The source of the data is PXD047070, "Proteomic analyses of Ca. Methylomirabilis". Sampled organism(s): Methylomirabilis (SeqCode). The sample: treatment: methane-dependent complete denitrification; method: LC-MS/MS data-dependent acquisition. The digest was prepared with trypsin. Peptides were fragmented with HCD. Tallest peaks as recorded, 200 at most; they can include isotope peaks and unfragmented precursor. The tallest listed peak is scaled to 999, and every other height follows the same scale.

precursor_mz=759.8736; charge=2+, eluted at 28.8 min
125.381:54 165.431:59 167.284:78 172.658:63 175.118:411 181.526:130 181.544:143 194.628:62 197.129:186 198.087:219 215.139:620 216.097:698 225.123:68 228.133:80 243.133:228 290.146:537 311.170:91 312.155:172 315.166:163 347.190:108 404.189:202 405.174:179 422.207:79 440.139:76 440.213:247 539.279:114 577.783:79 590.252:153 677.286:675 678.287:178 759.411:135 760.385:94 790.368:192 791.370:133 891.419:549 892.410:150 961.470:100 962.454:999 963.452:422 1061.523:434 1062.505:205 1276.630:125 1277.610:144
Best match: EISQVATISANN[+0.9840]DR - 0.85; alternatively EISQVATISAN[+0.9840]NDR - 0.10
Localization is not certain.
Formula: C61H103N19O26 | Theoretical neutral mass: 1517.7322 Da | Error: +0.3 ppm | Share of listed intensity explained: 76% | Stretches of unproven order: E1-I2, S3-Q4, A10-N11
Assignments under the best match:
y1 175.118
y2 290.146
y3 405.174
y5 590.252
y6 677.286
y7 790.368
y8 891.419
y9 962.454
y10 1061.523
b2 243.133
b2-18 225.123
b3-18 312.155
b4-18 440.213
b5-18 539.279
a2 215.139
internal SQ-18 198.087
internal SQ 216.097
internal QV 228.133
internal SQV 315.166
y6 M+1 678.287
y7 M+1 791.370
y9 M+1 963.452